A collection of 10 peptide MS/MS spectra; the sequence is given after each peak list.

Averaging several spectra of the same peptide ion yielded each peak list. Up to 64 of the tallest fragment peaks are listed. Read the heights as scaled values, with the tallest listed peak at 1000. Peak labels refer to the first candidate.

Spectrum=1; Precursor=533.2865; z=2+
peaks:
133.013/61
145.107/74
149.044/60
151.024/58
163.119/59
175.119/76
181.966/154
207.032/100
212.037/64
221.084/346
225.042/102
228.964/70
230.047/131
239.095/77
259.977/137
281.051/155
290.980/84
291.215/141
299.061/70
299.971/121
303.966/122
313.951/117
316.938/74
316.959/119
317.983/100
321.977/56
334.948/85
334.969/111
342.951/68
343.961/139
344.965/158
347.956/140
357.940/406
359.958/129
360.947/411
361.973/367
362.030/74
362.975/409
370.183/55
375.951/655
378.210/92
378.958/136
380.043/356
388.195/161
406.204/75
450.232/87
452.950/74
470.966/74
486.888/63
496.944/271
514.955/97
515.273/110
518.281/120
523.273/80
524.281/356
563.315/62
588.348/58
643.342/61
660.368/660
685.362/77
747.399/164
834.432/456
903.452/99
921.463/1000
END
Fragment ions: intact tag at 145.107 | y1 at 175.119 | a3 at 378.210 | b3-H2O at 388.195 | b3 at 406.204 | y4 at 450.232 | prec-H2O 2+ at 524.281 | y5 at 563.315 | y6-NH3 at 643.342 | y6 at 660.368 | b6-H2O at 685.362 | y7 at 747.399 | y8 at 834.432
Best hit: [iTRAQ4plex]-SSSPLSSTR 99%
Modifications: an iTRAQ 4-plex tag on the N-terminus; Share of listed intensity explained: 22%

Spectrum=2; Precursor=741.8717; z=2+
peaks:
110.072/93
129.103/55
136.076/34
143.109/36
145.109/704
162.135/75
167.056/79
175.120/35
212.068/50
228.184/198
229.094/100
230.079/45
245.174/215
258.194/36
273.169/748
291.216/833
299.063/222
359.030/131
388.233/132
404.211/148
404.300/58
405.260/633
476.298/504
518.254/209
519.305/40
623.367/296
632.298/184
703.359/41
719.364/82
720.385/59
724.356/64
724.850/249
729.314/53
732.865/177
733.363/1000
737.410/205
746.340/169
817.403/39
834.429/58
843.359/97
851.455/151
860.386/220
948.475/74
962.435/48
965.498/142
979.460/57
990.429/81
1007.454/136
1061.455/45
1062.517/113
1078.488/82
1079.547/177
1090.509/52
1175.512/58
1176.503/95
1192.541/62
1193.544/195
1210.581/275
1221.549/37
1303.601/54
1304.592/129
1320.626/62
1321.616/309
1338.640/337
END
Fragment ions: intact tag at 145.109 | int. NN at 229.094 | a1 at 245.174 | b1 at 273.169 | y1 at 291.216 | y2-NH3 at 388.233 | b2 at 404.211 | y2 at 405.260 | y3 at 476.298 | b3 at 518.254 | y4 at 623.367 | b4 at 632.298 | y5-NH3 at 720.385 | b5-NH3 at 729.314 | prec-H2O 2+ at 732.865 | prec-NH3 2+ at 733.363 | y5 at 737.410 | b5 at 746.340 | y6-NH3 at 834.429 | b6-NH3 at 843.359 | y6 at 851.455 | b6 at 860.386 | y7-NH3 at 948.475 | y7 at 965.498 | a7 at 979.460 | b7-NH3 at 990.429 | b7 at 1007.454 | b8-NH3 at 1061.455 | y8-NH3 at 1062.517 | b8 at 1078.488 | y8 at 1079.547 | b9-NH3 at 1175.512 | b9 at 1192.541 | y9 at 1210.581
Best hit: [iTRAQ4plex]-QMNNNNFANK[iTRAQ4plex] 99%
Modifications: an iTRAQ 4-plex tag on the N-terminus and an iTRAQ 4-plex tag on K10; Share of listed intensity explained: 73%

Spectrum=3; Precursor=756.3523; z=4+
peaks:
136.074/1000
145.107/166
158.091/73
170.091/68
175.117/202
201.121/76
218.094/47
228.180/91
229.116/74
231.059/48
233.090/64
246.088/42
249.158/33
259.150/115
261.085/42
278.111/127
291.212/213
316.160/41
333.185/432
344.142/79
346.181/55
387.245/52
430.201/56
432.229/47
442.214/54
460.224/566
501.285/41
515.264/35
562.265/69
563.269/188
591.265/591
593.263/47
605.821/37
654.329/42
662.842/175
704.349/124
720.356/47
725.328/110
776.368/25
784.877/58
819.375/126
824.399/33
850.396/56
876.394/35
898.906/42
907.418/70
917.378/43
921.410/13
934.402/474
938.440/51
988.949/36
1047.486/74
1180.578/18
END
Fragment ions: immonium Y at 136.074 | intact tag at 145.107 | y1-NH3 at 158.091 | y1 at 175.117 | int. LD-CO at 201.121 | int. NM-CO at 218.094 | int. LD at 229.116 | int. DD at 231.059 | int. ME-CO at 233.090 | int. NM at 246.088 | b1 at 259.150 | int. ME at 261.085 | int. YN at 278.111 | y3-NH3 at 316.160 | y3 at 333.185 | int. LDD at 344.142 | b2 at 346.181 | int. NK[iTRAQ4plex] at 387.245 | y4-NH3 at 430.201 | a3 at 432.229 | b3-H2O at 442.214 | b3 at 460.224 | int. NK[iTRAQ4plex]N at 501.285 | a4 at 563.269 | b4 at 591.265 | b5 at 704.349 | b6 at 819.375 | b7-NH3 at 917.378 | b7 at 934.402 | b8 at 1047.486
Best hit: [iTRAQ4plex]-NSNMLDDLYNMEDNK[iTRAQ4plex]NVYNNGTR 90%
Modifications: an iTRAQ 4-plex tag on the N-terminus and an iTRAQ 4-plex tag on K15; Share of listed intensity explained: 78%

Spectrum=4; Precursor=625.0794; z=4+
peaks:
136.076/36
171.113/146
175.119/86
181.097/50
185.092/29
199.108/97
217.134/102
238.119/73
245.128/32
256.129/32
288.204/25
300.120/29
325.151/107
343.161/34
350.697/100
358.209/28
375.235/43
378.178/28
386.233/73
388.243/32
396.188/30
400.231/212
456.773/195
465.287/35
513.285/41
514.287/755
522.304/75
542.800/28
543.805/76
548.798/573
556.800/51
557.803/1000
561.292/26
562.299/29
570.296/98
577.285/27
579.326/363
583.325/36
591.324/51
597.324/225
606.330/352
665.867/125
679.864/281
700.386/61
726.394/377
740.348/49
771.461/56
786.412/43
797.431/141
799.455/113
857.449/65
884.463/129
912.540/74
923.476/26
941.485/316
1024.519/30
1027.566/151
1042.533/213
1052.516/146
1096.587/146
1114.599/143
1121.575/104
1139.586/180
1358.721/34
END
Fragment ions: int. PT-CO at 171.113 | y1 at 175.119 | int. PT-H2O at 181.097 | int. PS at 185.092 | int. PT at 199.108 | int. PF-CO at 217.134 | int. PTG-H2O at 238.119 | int. PF at 245.128 | int. PTG at 256.129 | y2 at 288.204 | int. DSP at 300.120 | int. PTGS at 343.161 | b5 2+ at 350.697 | y3-NH3 at 358.209 | y3 at 375.235 | b2 at 388.243 | b6 2+ at 400.231 | b7 2+ at 456.773 | b8 2+ at 514.287 | y4 at 522.304 | b9-H2O 2+ at 548.798 | b9 2+ at 557.803 | y11-H2O 2+ at 561.292 | y5-NH3 at 562.299 | y11 2+ at 570.296 | y5 at 579.326 | b10-H2O 2+ at 597.324 | b10 2+ at 606.330 | b11 2+ at 679.864 | b5 at 700.386 | y6 at 726.394 | a6 at 771.461 | y7 at 797.431 | b6 at 799.455 | y8 at 884.463 | b7 at 912.540 | y9-H2O at 923.476 | y9 at 941.485 | y10-H2O at 1024.519 | b8 at 1027.566 | y10 at 1042.533 | b9-H2O at 1096.587 | b9 at 1114.599 | y11-H2O at 1121.575 | y11 at 1139.586 | b11 at 1358.721
Best hit: [iTRAQ4plex]-SRPSQVLDSPFPTGSAFGFSLR 99%
Modifications: an iTRAQ 4-plex tag on the N-terminus; Share of listed intensity explained: 88%

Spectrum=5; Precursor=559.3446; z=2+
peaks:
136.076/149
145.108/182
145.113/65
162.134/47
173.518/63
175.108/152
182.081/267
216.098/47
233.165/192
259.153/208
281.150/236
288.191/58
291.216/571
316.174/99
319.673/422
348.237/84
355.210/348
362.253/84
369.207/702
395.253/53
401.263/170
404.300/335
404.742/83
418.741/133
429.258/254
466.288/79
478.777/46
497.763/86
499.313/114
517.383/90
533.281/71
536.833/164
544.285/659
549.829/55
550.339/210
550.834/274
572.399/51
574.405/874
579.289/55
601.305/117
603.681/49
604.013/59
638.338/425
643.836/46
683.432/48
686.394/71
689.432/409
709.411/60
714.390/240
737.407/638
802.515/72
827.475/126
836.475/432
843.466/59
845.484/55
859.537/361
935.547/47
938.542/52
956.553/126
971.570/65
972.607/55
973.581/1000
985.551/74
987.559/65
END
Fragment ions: intact tag at 145.108 | b1 at 259.153 | y1 at 291.216 | b2 at 316.174 | a3 at 401.263 | y2 at 404.300 | b3 at 429.258 | y3 at 517.383 | b4 at 544.285 | prec-H2O 2+ at 550.339 | prec-NH3 2+ at 550.834 | y4 at 574.405 | b5 at 601.305 | a6 at 686.394 | y5 at 689.432 | b6 at 714.390 | y6 at 802.515 | b7 at 827.475 | y7 at 859.537
Best hit: [iTRAQ4plex]-NGIDGLLK[iTRAQ4plex] 99%
Modifications: an iTRAQ 4-plex tag on the N-terminus and an iTRAQ 4-plex tag on K8; Share of listed intensity explained: 42%

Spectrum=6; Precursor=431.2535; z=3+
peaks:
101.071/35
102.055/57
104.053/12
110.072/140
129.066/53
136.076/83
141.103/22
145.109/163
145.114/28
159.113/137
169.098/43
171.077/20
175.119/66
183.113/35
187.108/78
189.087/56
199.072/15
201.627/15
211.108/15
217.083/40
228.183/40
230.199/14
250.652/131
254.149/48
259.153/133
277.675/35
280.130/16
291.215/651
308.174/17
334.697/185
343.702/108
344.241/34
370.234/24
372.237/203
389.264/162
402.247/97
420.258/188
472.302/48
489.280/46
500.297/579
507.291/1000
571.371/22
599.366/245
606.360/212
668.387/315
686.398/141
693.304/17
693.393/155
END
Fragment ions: immonium Q at 101.071 | immonium E at 102.055 | intact tag at 145.109 | int. VS-CO at 159.113 | int. VS-H2O at 169.098 | int. VS at 187.108 | int. SE-CO at 189.087 | int. SE-H2O at 199.072 | y2-H2O 2+ at 201.627 | int. SE at 217.083 | y3 2+ at 254.149 | b1 at 259.153 | y1 at 291.215 | a2 at 344.241 | b2 at 372.237 | y2-H2O at 402.247 | y2 at 420.258 | a3 at 472.302 | y3-H2O at 489.280 | b3 at 500.297 | y3 at 507.291 | a4 at 571.371 | b4 at 599.366 | y4 at 606.360 | b5-H2O at 668.387 | b5 at 686.398 | y5 at 693.393
Best hit: [iTRAQ4plex]-NIQVSVSEK[iTRAQ4plex] 99%
Modifications: an iTRAQ 4-plex tag on the N-terminus and an iTRAQ 4-plex tag on K9; Share of listed intensity explained: 80%

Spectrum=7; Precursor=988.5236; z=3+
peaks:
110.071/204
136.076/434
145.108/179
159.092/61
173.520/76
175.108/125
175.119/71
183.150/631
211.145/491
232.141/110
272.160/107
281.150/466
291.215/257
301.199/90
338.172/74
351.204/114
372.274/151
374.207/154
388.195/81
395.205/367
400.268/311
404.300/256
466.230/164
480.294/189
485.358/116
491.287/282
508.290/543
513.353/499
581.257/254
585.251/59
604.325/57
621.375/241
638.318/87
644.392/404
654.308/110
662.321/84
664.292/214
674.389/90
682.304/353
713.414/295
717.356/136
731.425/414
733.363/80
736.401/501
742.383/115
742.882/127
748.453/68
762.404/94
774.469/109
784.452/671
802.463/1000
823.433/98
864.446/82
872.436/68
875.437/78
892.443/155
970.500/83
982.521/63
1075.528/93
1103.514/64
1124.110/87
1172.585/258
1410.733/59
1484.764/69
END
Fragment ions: intact tag at 145.108 | y1 at 291.215 | b2 at 388.195 | y2 at 404.300 | b5 at 717.356 | b8-H2O at 970.500 | prec-H2O 3+ at 982.521 | y18 2+ at 1124.110
Best hit: [iTRAQ4plex]-QDTLDASLQSFQQERLPEITDLK[iTRAQ4plex] 90%
Modifications: an iTRAQ 4-plex tag on the N-terminus and an iTRAQ 4-plex tag on K23; Share of listed intensity explained: 9%

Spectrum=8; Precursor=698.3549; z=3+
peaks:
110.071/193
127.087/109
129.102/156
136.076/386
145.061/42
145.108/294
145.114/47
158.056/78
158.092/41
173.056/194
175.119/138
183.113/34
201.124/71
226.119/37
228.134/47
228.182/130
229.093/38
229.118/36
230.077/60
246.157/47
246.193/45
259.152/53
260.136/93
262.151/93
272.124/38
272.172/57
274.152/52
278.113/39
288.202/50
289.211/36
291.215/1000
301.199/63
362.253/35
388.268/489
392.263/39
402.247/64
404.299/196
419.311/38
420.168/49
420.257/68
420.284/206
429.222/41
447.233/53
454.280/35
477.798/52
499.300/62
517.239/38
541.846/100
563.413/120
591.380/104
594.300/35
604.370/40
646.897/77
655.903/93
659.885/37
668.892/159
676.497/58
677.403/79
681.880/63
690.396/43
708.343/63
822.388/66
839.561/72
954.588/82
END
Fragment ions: intact tag at 145.108 | b1 at 259.152 | y1 at 291.215 | y2 at 388.268 | b3-H2O at 429.222 | b3 at 447.233 | y3-NH3 at 499.300 | b4 at 594.300 | b5 at 708.343 | b6 at 822.388
Best hit: [iTRAQ4plex]-NTSFNNLDNDINAQPK[iTRAQ4plex] 90%
Modifications: an iTRAQ 4-plex tag on the N-terminus and an iTRAQ 4-plex tag on K16; Share of listed intensity explained: 33%

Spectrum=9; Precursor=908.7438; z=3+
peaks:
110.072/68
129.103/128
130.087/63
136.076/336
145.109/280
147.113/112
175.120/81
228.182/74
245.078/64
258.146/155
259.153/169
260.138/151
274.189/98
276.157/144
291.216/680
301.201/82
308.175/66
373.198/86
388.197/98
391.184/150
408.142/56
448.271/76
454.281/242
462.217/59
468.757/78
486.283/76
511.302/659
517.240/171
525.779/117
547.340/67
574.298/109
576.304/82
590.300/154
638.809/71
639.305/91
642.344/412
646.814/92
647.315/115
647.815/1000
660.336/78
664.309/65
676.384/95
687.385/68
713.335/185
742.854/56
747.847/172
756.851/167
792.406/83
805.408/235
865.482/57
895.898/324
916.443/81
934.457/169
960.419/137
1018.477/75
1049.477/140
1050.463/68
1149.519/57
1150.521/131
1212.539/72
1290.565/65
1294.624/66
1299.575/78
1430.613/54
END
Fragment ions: immonium Y at 136.076 | intact tag at 145.109 | int. ED at 245.078 | b1 at 259.153 | y1-NH3 at 274.189 | y1 at 291.216 | b2 at 388.197 | int. YDE at 408.142 | y2 at 454.281 | b5 2+ at 468.757 | y3 at 511.302 | b3 at 517.240 | b6 2+ at 525.779 | b7 2+ at 590.300 | b8-H2O 2+ at 638.809 | b8-NH3 2+ at 639.305 | y4 at 642.344 | b8 2+ at 647.815 | b4 at 664.309 | b9 2+ at 713.335 | b10-H2O 2+ at 747.847 | b10 2+ at 756.851 | y5 at 805.408 | b12 2+ at 895.898 | y6-H2O at 916.443 | y6 at 934.457 | b13 2+ at 960.419 | y7 at 1049.477 | y8 at 1212.539 | b8 at 1294.624 | y9 at 1299.575 | y10 at 1430.613
Best hit: [iTRAQ4plex]-NEEFK[iTRAQ4plex]NEDMSYDEYMGYK[iTRAQ4plex] 99%
Modifications: an iTRAQ 4-plex tag on the N-terminus, an iTRAQ 4-plex tag on K5 and an iTRAQ 4-plex tag on K18; Share of listed intensity explained: 70%

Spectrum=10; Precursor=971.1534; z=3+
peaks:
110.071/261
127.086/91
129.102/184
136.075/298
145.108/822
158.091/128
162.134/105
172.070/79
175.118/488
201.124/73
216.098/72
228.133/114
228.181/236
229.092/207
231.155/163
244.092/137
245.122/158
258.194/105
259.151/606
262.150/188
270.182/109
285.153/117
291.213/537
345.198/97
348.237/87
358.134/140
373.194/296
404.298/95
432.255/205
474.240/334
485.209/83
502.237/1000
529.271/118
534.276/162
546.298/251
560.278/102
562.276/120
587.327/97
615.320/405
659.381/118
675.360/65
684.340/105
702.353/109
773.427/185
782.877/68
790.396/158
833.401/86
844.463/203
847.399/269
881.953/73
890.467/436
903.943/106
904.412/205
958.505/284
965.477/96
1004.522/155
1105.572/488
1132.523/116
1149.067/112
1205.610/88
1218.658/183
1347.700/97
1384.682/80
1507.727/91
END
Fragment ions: intact tag at 145.108 | y1-NH3 at 158.091 | int. NG at 172.070 | y1 at 175.118 | int. LS at 201.124 | int. NE-CO at 216.098 | int. NI at 228.133 | a1 at 231.155 | int. NE at 244.092 | y2-NH3 at 245.122 | b1 at 259.151 | y2 at 262.150 | int. ING at 285.153 | a2 at 345.198 | b2 at 373.194 | y4 at 432.255 | a3 at 474.240 | b3-NH3 at 485.209 | b3 at 502.237 | y5-NH3 at 529.271 | y5 at 546.298 | int. K[iTRAQ4plex]C[Carbamidomethyl]E at 562.276 | a4 at 587.327 | b4 at 615.320 | y6 at 659.381 | int. K[iTRAQ4plex]C[Carbamidomethyl]EI at 675.360 | b5-H2O at 684.340 | b5 at 702.353 | y7 at 773.427 | b11 2+ at 782.877 | y8 at 844.463 | b12 2+ at 847.399 | y14-NH3 2+ at 881.953 | y14 2+ at 890.467 | b13 2+ at 903.943 | b7 at 904.412 | y9 at 958.505 | prec-NH3 3+ at 965.477 | y16 2+ at 1004.522 | y10 at 1105.572 | b9 at 1132.523 | y19 2+ at 1149.067 | y20 2+ at 1205.610 | y11 at 1218.658 | y12 at 1347.700 | y13 at 1507.727
Best hit: [iTRAQ4plex]-NNELSSDLDK[iTRAQ4plex]C[Carbamidomethyl]EIFNANINGISR 99%
Modifications: an iTRAQ 4-plex tag on the N-terminus, an iTRAQ 4-plex tag on K10 and carbamidomethylation on C11; Share of listed intensity explained: 76%

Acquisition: The biological material was derived from Plasmodium falciparum. Fragmentation: HCD.